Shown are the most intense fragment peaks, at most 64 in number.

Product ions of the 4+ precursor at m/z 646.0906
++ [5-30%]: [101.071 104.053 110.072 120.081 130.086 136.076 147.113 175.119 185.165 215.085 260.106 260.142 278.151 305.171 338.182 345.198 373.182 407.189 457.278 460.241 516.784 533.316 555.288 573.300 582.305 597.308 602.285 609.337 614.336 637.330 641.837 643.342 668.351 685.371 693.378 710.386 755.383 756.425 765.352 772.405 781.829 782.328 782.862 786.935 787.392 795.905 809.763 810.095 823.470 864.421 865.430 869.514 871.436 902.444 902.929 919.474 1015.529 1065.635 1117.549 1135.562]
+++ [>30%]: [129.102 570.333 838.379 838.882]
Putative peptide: QTLEYMKDPIRTNPALTPEHVK (prob. 90%)
Error: -1.4 ppm
Intensity explained: 27%
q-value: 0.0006
Protein: Type II and III secretion system protein (Amuc_1098, B2UR39)
Position in protein: 158-179
Measured neutral mass: 2580.333 Da
Fragment matches: a1 (101.071), immonium M (104.053), immonium H (110.072), y1-18 (129.102), y1-17 (130.086), immonium Y (136.076), y1 (147.113), y5(2+) (305.171), y5 (609.337), prec-17(4+) (641.837), y6 (710.386), b13-17(2+) (787.392), b13(2+) (795.905), y7 (823.470), b15-17(2+) (871.436)

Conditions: The sample comes from Akkermansia muciniphila ATCC BAA-835. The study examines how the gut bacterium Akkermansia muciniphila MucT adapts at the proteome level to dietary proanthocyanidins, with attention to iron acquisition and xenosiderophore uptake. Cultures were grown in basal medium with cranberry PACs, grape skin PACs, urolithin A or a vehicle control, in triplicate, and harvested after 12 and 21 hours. Experimental condition: strain: MucT (ATCC BAA-835); material: cells; medium: basal medium; treatment: vehicle control; time: 21 h. Proteins were digested with trypsin. Instrument used: Orbitrap Exploris 480. Fragmentation used: HCD.